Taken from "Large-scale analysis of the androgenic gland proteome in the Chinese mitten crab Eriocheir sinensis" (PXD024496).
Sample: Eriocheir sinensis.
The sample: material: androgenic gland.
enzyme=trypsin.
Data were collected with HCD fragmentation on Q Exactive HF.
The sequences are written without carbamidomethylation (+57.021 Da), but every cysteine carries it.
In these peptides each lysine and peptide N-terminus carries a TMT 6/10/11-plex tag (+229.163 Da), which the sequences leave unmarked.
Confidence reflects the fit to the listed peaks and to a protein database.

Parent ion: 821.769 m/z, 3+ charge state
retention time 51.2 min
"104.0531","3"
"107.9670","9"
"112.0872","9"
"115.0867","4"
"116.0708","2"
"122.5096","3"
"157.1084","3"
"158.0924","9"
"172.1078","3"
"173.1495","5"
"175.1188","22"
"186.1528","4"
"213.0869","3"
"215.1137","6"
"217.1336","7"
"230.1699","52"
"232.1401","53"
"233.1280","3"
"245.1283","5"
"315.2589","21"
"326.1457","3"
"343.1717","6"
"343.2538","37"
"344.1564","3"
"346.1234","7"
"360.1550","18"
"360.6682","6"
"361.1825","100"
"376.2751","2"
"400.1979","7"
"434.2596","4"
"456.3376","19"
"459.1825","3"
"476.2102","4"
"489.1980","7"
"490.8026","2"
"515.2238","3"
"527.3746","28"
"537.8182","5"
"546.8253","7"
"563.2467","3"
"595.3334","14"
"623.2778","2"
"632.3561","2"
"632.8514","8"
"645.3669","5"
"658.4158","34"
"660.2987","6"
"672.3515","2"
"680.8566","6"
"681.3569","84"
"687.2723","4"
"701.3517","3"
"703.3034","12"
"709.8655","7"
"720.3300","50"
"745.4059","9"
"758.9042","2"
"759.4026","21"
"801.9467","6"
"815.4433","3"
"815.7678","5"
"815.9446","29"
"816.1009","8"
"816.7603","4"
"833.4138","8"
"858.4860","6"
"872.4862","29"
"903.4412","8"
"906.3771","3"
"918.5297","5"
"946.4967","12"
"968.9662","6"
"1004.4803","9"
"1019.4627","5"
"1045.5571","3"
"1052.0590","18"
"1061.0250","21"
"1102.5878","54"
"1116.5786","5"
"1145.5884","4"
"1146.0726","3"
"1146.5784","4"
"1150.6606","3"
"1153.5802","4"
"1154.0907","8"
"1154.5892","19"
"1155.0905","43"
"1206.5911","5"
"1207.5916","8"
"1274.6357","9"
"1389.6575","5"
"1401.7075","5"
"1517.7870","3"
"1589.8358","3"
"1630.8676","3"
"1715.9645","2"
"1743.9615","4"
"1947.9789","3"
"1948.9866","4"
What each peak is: 175.12: y1 +R, 232.14: y2 +G, 361.18: y3 +E, 476.21: y4 +D, 623.28: y5 +F, 720.33: y6 +P, 360.67: y6++, 833.41: y7 +I, 946.50: y8 +L, 1045.56: y9 +V, 1102.59: y10 +G, 1274.64: y12 +GN(+0.98), 1389.66: y13 +D, 903.44: y16++ +PYR, 968.97: y17++ +M, 1004.48: y18++ +A, 1061.03: y19++ +L, 343.25: b1 +I, 456.34: b2 +L, 527.37: b3 +A, 658.42: b4 +M, 918.53: b6 +PY, 537.82: b7++ +R, 595.33: b8++ +D, 681.36: b10++ +GN(+0.98), 709.87: b11++ +G, 1517.79: b12 +V, 759.40: b12++, 1630.87: b13 +L, 815.94: b13++, 1743.96: b14 +I, 872.49: b14++, 1052.06: b17++ +PFD, 1116.58: b18++ +E, 157.11: y1-H2O, 158.09: y1-NH3, 215.11: y2-NH3, 343.17: y3-H2O, 344.16: y3-NH3, 459.18: y4-NH3, 703.30: y6-NH3, 672.35: b10-H2O++, 1401.71: b11-NH3, 701.35: b11-NH3++, 315.26: a1, 1715.96: a14, 815.77: precursor-H2O+++, 217.13: int PF-CO, 245.13: int PF, 360.16: int PFD, 489.20: int PFDE, 104.05: immonium M, 112.09: immonium R-NH3, 230.17: whole tag, 816.10: precursor-H2O+++ iso1
Peptide: ILAMPYRDGN(+0.98)GVLIPFDEGR
Confidence: 0.98
Alternatives: nothing close
Modifications: deamidation on N10 | Matched intensity: 78% | Observed mass: 2462.285 Da